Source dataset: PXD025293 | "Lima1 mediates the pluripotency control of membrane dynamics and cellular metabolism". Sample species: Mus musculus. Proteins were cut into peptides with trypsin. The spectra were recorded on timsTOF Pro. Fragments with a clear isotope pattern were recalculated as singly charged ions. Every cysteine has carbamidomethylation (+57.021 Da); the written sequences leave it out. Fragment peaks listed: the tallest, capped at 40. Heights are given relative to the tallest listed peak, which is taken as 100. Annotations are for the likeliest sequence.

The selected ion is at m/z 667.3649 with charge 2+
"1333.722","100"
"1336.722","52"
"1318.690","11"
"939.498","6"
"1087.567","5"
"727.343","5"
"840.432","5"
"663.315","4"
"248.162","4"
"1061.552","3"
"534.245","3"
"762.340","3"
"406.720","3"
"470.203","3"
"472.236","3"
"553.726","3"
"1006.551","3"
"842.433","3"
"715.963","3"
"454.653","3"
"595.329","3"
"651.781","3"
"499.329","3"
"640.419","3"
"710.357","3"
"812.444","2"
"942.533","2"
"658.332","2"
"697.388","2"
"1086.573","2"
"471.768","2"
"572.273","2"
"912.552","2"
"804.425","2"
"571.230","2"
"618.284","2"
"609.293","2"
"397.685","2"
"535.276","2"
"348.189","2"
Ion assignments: {"y2 +TK": 248.162, "y9": 1006.551, "b7": 727.343, "b8 +I": 840.432, "b9 +V": 939.498, "b10 +F": 1086.573, "b10-NH3(2+)": 535.276, "prec": 1333.722}
Proposed peptide: GNRPTNSIVFTK (more likely than not)
Observed mass: 1332.715 Da